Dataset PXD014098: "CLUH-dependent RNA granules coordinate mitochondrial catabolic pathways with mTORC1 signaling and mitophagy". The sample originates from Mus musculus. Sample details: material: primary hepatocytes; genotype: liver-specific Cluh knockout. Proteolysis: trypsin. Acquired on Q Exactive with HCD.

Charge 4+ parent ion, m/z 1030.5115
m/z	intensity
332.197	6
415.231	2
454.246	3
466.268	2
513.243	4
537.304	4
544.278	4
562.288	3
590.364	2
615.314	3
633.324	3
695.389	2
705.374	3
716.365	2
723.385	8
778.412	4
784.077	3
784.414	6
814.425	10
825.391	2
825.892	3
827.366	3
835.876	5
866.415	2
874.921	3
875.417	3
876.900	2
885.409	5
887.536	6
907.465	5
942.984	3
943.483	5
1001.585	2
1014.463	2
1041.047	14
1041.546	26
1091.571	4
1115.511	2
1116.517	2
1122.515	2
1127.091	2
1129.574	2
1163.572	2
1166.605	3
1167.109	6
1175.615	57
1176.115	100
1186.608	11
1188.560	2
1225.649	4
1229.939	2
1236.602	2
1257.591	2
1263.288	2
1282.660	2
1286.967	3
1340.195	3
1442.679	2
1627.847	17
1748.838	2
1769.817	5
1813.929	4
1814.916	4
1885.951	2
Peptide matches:
#1 LFATEATSDWLNANNVPATPVAWPSQEGQNPSLSSIRK plus a sodium ion in place of a proton (+21.982 Da), site not determined 40%
#2 something unlisted 60%
Peak identities: 590.364 (y5), 887.536 (y8), 1001.585 (y9), 1627.847 (y15), 814.425 (y15++), 1813.929 (y16), 907.465 (y16++), 942.984 (y17++), 1041.047 (y19++), 1091.571 (y20++), 1127.091 (y21++), 1175.615 (y22++), 784.077 (y22+++), 1263.288 (y35+++), 1286.967 (y36+++), 332.197 (b3), 562.288 (b5), 633.324 (b6), 1257.591 (b11), 1442.679 (b13), 1769.817 (b16), 1166.605 (y22-H2O++), 1167.109 (y22-NH3++), 415.231 (b4-H2O), 544.278 (b5-H2O), 615.314 (b6-H2O), 716.365 (b7-H2O), 454.246 (internal-PVAW), 466.268 (internal-PATPV), 537.304 (internal-PATPVA), 784.414 (y22+++ isotope), 943.483 (y17++ isotope), 1041.546 (y19++ isotope), 1176.115 (y22++ isotope)